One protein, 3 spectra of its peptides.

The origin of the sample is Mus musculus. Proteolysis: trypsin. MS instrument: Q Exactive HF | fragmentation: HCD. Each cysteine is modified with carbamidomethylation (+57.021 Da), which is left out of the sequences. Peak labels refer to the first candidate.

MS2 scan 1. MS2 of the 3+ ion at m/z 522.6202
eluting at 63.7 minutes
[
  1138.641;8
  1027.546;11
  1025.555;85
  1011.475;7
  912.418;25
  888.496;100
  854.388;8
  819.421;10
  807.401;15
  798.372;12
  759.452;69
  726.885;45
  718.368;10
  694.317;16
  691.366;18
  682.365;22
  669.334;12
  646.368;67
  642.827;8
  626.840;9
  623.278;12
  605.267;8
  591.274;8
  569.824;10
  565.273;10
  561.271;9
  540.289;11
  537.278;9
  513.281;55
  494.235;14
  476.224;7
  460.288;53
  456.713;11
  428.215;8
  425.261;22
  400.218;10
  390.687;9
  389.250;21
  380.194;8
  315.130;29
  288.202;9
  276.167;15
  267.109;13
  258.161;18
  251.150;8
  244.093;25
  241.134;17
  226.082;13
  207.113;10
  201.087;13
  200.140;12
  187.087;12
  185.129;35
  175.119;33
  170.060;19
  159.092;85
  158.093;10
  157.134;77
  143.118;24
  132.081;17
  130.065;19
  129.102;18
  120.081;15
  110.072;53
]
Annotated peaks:
888.496 y7
1025.555 y8
159.092 W immonium
157.134 a2
759.452 y6
646.368 y5
513.281 y8^2
460.288 y4
110.072 H immonium
726.885 y12^2
185.129 b2
175.119 y1
315.130 internal AEN
244.093 internal EN
682.365 y11-H2O^2
389.250 y3
691.366 y11^2
276.167 y2
807.401 b7
494.235 internal ENIH
267.109 internal HE
201.087 internal AE
226.082 internal EN-H2O
158.093 y1-NH3
718.368 y12-NH3^2
400.218 a4
569.824 y9^2
626.840 y10^2
380.194 internal IHE
251.150 internal IH
428.215 b4
1138.641 y9
Match: LAENIHELWALTR (very strong)

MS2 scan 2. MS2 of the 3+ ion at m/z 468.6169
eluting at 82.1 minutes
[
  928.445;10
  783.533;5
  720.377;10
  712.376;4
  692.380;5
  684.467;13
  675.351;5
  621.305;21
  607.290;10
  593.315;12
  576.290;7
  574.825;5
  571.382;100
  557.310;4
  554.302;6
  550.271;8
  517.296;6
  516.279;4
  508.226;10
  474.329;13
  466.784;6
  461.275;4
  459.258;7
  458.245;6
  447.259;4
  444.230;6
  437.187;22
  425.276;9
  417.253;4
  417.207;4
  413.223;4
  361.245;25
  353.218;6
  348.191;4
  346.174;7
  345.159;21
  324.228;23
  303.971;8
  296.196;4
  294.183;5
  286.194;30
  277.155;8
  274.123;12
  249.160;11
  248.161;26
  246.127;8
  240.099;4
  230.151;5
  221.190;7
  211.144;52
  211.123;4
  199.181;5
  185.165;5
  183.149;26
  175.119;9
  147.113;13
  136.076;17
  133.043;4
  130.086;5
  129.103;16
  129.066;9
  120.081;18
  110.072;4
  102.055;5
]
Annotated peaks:
571.382 y5
211.144 internal LP
286.194 y5^2
248.161 y2
183.149 internal LP-CO
361.245 y3
324.228 internal LPL
437.187 b3
621.305 b5
345.159 internal CLA
136.076 Y immonium
129.103 y1-H2O
147.113 y1
474.329 y4
684.467 y6
274.123 internal LC
593.315 a5
249.160 a2
720.377 b6
425.276 internal PLIT
550.271 b4
246.127 internal LC-CO
277.155 b2
458.245 internal LCLA
444.230 internal CLAV
783.533 y7
130.086 y1-NH3
692.380 a6
230.151 y2-H2O
133.043 C(cam) immonium
Match: YLCLAVLPLITK (very strong)

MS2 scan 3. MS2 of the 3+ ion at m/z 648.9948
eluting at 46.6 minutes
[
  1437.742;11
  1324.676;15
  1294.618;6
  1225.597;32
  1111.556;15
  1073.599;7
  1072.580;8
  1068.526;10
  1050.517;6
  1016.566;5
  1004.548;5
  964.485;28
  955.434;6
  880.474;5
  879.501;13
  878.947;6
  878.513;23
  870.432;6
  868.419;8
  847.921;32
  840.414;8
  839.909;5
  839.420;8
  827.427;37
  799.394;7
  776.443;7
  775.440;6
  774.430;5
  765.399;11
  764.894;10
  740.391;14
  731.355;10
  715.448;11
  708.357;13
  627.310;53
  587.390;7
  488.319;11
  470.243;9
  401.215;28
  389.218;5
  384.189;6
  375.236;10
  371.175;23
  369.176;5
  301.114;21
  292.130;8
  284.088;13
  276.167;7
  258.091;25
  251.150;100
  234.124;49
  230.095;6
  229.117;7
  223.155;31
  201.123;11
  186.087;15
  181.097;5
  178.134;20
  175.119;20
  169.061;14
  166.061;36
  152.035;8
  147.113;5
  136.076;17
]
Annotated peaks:
251.150 b2
627.310 y5
827.427 y7
847.921 y14^2
1225.597 y10
223.155 a2
401.215 y3
964.485 y8
258.091 internal PC
371.175 internal PCL
175.119 y1
1111.556 y9
1324.676 y11
740.391 y6
201.123 internal SL
1437.742 y12
731.355 internal PCLVNF
470.243 internal PCLV
799.394 y13^2
230.095 internal PC-CO
384.189 y3-NH3
Match: LHPCLVNFHSLPEPER (very strong)

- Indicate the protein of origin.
  Ryanodine receptor 1 (Ryr1, E9PZQ0).